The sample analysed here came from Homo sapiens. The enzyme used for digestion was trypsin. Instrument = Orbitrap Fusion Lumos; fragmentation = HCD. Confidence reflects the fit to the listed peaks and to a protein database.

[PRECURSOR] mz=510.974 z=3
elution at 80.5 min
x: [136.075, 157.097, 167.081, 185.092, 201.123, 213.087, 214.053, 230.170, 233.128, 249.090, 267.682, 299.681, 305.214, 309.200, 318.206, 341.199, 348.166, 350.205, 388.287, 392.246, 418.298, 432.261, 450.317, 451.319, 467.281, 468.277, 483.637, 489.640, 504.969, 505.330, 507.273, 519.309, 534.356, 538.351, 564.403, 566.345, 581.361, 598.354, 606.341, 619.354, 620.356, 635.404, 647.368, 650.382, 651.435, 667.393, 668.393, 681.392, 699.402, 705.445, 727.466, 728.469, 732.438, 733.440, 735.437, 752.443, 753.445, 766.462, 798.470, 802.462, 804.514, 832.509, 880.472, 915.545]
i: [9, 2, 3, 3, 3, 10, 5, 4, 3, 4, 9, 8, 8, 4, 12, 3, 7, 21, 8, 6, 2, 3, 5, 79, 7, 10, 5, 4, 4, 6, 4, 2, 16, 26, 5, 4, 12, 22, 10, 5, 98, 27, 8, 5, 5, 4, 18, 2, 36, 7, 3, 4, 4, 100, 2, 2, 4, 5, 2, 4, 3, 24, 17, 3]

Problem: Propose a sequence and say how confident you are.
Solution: [TMTpro]-SLDLVTM[Oxidation]K[TMTpro]
Confidence: 99%

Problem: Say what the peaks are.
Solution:
- 201.12: int. VT
- 249.09: int. TM[Oxidation]
- 267.68: y2-CH4SO++
- 299.68: y2++
- 305.21: cleaved tag
- 318.21: y3-CH4SO++
- 341.20: y3-H2O++
- 350.21: y3++
- 392.25: b1
- 451.32: y1
- 489.64: precursor-CH4SO+++
- 504.97: precursor-H2O+++
- 505.33: b2
- 534.36: y2-CH4SO
- 598.35: y2
- 620.36: b3
- 635.40: y3-CH4SO
- 681.39: y3-H2O
- 699.40: y3
- 705.45: a4
- 733.44: b4
- 798.47: y4
- 804.51: a5
- 832.51: b5
- 915.55: b6-H2O

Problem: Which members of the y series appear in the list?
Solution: y1, y2, y3 and y4.

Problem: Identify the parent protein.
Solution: Septin-6 (SEPTIN6, Q14141), residues 164 to 171 (other genes whose proteins hold it: 2).